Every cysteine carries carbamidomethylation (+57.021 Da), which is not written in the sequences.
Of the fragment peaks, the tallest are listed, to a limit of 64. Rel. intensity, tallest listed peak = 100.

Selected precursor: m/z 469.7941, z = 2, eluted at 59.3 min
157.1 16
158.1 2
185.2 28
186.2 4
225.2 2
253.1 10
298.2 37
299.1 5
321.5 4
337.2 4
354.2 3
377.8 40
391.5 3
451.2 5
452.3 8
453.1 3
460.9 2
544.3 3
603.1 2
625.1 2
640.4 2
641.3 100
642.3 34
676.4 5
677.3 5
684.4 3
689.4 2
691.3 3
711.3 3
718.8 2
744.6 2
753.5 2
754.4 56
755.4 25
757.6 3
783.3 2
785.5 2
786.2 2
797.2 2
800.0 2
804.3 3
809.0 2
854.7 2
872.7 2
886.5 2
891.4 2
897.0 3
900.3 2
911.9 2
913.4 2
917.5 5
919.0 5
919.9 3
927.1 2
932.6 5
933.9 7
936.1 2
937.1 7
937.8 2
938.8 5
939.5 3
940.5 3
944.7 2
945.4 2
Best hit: AILPFFPK[Label:13C(6)]
Match confidence: very likely
Runners-up: none close
Modifications: a heavy SILAC label on K8
Elemental formula: C43[13C]6H73N9O9
Precursor mass error: +0.4 ppm
Share of listed intensity explained: 66%
Backbone bonds with an ion: 4 of 7
Species: Mus musculus
Measured neutral mass: 937.574 Da
Order taken from the database: A1-I2, P7-K8
Peak labels:
157.1 16 a2
158.1 2 none
185.2 28 b2
186.2 4 none
225.2 2 none
253.1 10 none
298.2 37 b3
299.1 5 none
321.5 4 none
337.2 4 none
354.2 3 none
377.8 40 y6^2+
391.5 3 none
451.2 5 none
452.3 8 none
453.1 3 none
460.9 2 none
544.3 3 y4
603.1 2 none
625.1 2 none
640.4 2 none
641.3 100 y5
642.3 34 y5 iso1
676.4 5 none
677.3 5 none
684.4 3 none
689.4 2 b6
691.3 3 none
711.3 3 none
718.8 2 none
744.6 2 none
753.5 2 none
754.4 56 y6
755.4 25 y6 iso1
757.6 3 none
783.3 2 none
785.5 2 none
786.2 2 none
797.2 2 none
800.0 2 none
804.3 3 none
809.0 2 none
854.7 2 none
872.7 2 none
886.5 2 none
891.4 2 none
897.0 3 none
900.3 2 none
911.9 2 none
913.4 2 none
917.5 5 none
919.0 5 none
919.9 3 none
927.1 2 none
932.6 5 none
933.9 7 none
936.1 2 none
937.1 7 none
937.8 2 none
938.8 5 none
939.5 3 none
940.5 3 none
944.7 2 none
945.4 2 none

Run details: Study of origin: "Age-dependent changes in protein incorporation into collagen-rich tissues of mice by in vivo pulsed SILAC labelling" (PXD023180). The analysed material came from Mus musculus. The sample: treatment: pulsed SILAC heavy lysine diet. Digestion of the proteins employed trypsin. Fragmentation was carried out by CID. The fragment scans are low resolution (about ±0.5 m/z).